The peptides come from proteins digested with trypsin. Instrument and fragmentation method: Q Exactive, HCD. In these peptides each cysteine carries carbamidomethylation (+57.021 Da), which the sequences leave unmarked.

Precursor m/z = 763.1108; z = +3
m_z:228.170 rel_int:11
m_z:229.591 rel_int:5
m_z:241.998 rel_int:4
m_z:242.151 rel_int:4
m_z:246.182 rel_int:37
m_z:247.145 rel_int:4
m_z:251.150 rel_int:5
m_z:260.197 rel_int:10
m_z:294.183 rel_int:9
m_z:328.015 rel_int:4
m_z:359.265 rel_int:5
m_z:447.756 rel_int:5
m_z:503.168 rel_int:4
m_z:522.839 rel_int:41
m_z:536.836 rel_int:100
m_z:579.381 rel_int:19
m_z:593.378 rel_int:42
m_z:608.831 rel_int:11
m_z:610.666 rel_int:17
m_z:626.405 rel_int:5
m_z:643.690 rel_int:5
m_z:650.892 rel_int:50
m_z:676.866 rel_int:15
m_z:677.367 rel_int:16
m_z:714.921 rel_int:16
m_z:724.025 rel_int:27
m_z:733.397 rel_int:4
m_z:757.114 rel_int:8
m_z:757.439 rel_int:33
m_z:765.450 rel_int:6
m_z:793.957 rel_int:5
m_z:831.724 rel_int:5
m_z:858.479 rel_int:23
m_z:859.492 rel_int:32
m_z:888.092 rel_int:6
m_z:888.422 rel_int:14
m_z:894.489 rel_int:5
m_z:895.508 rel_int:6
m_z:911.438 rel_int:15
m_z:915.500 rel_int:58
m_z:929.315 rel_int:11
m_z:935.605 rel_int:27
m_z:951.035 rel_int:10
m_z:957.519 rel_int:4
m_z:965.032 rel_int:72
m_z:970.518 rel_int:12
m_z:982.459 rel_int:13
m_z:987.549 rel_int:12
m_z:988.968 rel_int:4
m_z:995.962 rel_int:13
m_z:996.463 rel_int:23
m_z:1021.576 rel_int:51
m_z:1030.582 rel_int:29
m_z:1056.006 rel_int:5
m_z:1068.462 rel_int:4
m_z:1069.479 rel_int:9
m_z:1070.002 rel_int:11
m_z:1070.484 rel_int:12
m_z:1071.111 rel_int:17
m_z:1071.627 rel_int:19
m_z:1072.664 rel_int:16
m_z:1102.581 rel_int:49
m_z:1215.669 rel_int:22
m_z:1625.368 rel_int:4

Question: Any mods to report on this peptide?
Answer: None to report.

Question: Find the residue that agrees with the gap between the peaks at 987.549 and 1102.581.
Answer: A difference of 115.032 is observed; it matches aspartate (D), residue mass 115.027.

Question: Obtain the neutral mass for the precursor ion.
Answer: Subtract 1.00728 from the m/z and multiply the result by 3: 2286.311 Da.

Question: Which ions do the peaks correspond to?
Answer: {"y2": 246.182, "y3": 359.265, "y8": 859.492, "y9": 987.549, "y10": 1102.581, "y11": 1215.669, "y12++": 676.866, "y18++": 1030.582, "b2": 228.170, "b5": 626.405, "b8": 935.605, "b9": 1072.664, "b9++": 536.836, "b10++": 593.378, "b11++": 650.892, "b12++": 714.921, "b13++": 765.450, "b14++": 793.957, "b15++": 858.479, "b16++": 915.500, "b17++": 965.032, "b18++": 1021.576, "b19++": 1071.111, "y9-NH3": 970.518, "precursor-H2O+++": 757.114, "precursor-NH3+++": 757.439, "int. IH": 251.150, "y12++ M+1": 677.367}

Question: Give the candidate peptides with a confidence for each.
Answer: VKLERPVIHIDQTGENVIVK
Estimated confidence: secure

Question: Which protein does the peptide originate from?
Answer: Amine oxidase [flavin-containing] B (Maob, Q8BW75), residues 229 to 248.

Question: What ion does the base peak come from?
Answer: Identity of m/z 536.836: b9++ - the first 9 residues (VKLERPVIH), charge 2+.

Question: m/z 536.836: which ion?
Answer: m/z 536.836 = b9++; the first 9 residues (VKLERPVIH), charge 2+.